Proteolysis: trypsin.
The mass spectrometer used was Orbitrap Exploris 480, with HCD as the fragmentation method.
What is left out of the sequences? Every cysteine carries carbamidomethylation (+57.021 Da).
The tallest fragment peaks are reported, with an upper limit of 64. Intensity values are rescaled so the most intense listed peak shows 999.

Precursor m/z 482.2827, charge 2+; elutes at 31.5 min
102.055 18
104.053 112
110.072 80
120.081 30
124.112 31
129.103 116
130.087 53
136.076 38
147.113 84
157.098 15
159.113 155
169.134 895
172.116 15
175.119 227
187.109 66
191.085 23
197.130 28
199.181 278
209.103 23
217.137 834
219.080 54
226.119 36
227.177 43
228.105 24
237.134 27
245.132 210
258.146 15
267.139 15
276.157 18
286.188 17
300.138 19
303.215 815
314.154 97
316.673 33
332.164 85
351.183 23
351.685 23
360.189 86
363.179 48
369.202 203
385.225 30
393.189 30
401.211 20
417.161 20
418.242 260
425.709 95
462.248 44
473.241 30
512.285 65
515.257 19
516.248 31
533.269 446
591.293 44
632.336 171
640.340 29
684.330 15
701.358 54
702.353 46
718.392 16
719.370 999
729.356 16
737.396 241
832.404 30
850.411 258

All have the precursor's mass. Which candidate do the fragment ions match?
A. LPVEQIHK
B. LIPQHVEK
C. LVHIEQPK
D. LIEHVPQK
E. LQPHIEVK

Answer: B
How many b and y ions match? 1 for A, 7 for B, 1 for C, 4 for D and 2 for E.

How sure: 0.90
Peak identities: 199.181 [a2], 737.396 [y6], 369.202 [y6++], 129.103 [y1-H2O], 147.113 [y1], 110.072 [imm. H], 512.285 [y4], 130.087 [y1-NH3], 363.179 [int(PQH)], 591.293 [int(PQHVE)], 462.248 [int(PQHV)], 227.177 [b2], 640.340 [y5], 102.055 [imm. E], 276.157 [y2], 258.146 [y2-H2O]